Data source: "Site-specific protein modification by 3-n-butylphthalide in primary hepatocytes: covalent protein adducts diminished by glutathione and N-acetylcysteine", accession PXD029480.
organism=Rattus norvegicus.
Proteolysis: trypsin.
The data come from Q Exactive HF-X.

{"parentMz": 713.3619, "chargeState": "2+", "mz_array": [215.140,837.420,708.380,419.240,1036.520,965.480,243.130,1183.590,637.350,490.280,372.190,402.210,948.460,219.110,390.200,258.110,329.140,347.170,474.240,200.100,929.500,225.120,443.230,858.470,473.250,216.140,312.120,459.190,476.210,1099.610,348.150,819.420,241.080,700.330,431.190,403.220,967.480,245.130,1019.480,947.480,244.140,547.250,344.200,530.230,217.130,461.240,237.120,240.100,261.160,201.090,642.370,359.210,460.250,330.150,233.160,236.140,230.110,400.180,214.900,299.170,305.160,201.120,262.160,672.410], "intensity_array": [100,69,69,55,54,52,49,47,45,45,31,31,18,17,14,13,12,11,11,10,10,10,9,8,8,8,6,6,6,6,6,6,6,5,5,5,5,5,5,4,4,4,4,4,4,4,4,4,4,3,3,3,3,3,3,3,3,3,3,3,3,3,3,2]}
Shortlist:
1. EIFAQEAFAPFR (prob. 99%)
Modifications: none; Formula: C68H96N16O18; Calculated monoisotopic mass: 1424.7089 Da; Share of listed intensity explained: 82%; Bonds covered: 8 of 11; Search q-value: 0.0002
Marked peaks:
215.140	a2+
225.120	b2-H2O+
240.100	internal QE-H2O
243.130	b2+
245.130	internal PF
258.110	internal QE
261.160	internal IF
305.160	y2-NH3+
347.170	internal FAQ
372.190	b3-H2O+
390.200	b3+
400.180	internal AQEA
402.210	y3-NH3+
419.240	y3+
443.230	b4-H2O+
461.240	b4+
473.250	y4-NH3+
474.240	y8-H2O++
476.210	internal FAQE
490.280	y4+
637.350	y5+
700.330	b6-H2O+
708.380	y6+
819.420	y7-H2O+
837.420	y7+
947.480	y8-H2O+
948.460	y8-NH3+
965.480	y8+
1019.480	y9-NH3+
1036.520	y9+
1183.590	y10+